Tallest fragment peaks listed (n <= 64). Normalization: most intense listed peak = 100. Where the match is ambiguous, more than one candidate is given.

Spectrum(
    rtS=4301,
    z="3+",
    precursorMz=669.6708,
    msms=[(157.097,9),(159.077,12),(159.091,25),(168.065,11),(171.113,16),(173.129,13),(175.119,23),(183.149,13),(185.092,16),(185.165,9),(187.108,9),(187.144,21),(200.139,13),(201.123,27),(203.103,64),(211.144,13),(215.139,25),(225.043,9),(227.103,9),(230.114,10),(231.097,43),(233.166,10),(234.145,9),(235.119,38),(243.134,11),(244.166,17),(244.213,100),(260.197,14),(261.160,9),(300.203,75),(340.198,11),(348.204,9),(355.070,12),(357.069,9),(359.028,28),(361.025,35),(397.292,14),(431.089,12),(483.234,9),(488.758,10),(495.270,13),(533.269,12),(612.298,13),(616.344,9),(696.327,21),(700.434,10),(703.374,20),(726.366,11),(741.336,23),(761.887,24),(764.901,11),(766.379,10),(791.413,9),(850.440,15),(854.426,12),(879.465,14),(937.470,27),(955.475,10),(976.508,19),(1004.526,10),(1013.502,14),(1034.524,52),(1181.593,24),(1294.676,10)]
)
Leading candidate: TETFPHLFPSFSNNQIK
P(correct): 0.99
Next best: -
Modified residues: none; Elemental formula: C93H135N23O27; Calculated monoisotopic mass: 2005.9898 Da; Error: +0.4 ppm; Explained intensity: 29%; Source protein: 4-alpha-glucanotransferase (EHI_084680, C4M1J9); Protein positions: 60-76; Organism: Entamoeba histolytica; Measured neutral mass: 2005.991 Da; Residues whose order the peaks leave open: T1-E2, T3-F4, P5-H6, N13-Q15, I16-K17
Fragment assignments:
203.103  a_2
231.097  b_2
260.197  y_2
348.204  PHL internal
483.234  TFPH internal
495.270  FPHL internal
616.344  y_5
696.327  b_12 2+
703.374  y_6
764.901  y_13 2+
850.440  y_7
937.470  y_8
955.475  b_8-H2O
1034.524  y_9
1181.593  y_10
1294.676  y_11

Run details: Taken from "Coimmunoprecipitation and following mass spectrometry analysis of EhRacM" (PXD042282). Organism(s): Entamoeba histolytica HM-1:IMSS. The sample: strain: HM-1:IMSS; material: trophozoites; genotype: HA-EhRacM overexpression; treatment: DSP crosslinking; medium: BIS medium; extract: anti-HA co-immunoprecipitation eluate. Digestion enzyme: trypsin. What were the spectra measured on? Orbitrap Fusion Lumos.